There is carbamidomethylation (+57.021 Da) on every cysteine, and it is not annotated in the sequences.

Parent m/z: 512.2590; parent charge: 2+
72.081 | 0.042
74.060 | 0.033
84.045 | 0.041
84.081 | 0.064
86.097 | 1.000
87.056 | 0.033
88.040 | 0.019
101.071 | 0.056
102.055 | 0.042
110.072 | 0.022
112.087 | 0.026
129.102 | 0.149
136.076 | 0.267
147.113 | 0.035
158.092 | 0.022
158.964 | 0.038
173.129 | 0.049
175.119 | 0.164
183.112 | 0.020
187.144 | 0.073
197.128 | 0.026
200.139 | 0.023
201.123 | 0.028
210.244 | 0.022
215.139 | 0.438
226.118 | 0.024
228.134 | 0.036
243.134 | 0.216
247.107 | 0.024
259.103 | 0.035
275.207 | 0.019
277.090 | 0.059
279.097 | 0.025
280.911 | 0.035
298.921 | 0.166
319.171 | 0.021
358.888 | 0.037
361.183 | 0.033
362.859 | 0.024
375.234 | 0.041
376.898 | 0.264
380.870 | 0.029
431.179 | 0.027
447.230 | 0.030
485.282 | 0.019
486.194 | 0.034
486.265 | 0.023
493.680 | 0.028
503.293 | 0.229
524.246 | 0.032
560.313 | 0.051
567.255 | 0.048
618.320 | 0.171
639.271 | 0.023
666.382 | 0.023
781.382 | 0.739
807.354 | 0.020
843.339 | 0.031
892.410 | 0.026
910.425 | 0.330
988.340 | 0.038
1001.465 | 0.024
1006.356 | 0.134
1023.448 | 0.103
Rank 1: IEYDQTVR 99%
Molecular formula: C44H70N12O16
Monoisotopic mass: 1022.5033 Da
Mass error: +0.2 ppm
Intensity explained: 68%
Bonds covered: 6 of 7
Source protein: Multifunctional fusion protein (rpoA, A0A060HJ87)
Taxon: Nitrososphaera viennensis
Residues whose order the peaks leave open: T6-V7
Marked peaks: 72.081 (V immonium) | 74.060 (T immonium) | 84.045 (E-H2O immonium) | 86.097 (L/I immonium) | 88.040 (D immonium) | 101.071 (Q immonium) | 102.055 (E immonium) | 112.087 (R-NH3 immonium) | 136.076 (Y immonium) | 158.092 (y1-NH3) | 173.129 (int(TV-CO)) | 175.119 (y1) | 183.112 (int(TV-H2O)) | 201.123 (int(TV)) | 215.139 (a2) | 243.134 (b2) | 279.097 (int(YD)) | 375.234 (y3) | 485.282 (y4-H2O) | 486.265 (y4-NH3) | 503.293 (y4) | 618.320 (y5) | 781.382 (y6) | 892.410 (y7-H2O) | 910.425 (y7)

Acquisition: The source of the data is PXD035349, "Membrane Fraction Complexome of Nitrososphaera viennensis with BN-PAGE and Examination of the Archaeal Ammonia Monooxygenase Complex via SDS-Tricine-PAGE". Sample source (organism): Nitrososphaera viennensis EN76. The sample: strain: EN76; material: membrane fraction; medium: freshwater medium with ammonium chloride and pyruvate; setting: continuous bioreactor culture; extract: n-dodecyl-beta-D-maltoside solubilised membrane proteins, gel bands. Enzymatic digestion was performed using trypsin. The instrument in this experiment was Q Exactive HF. Processing: isotope clusters collapsed and converted to charge 1; other peaks left as measured.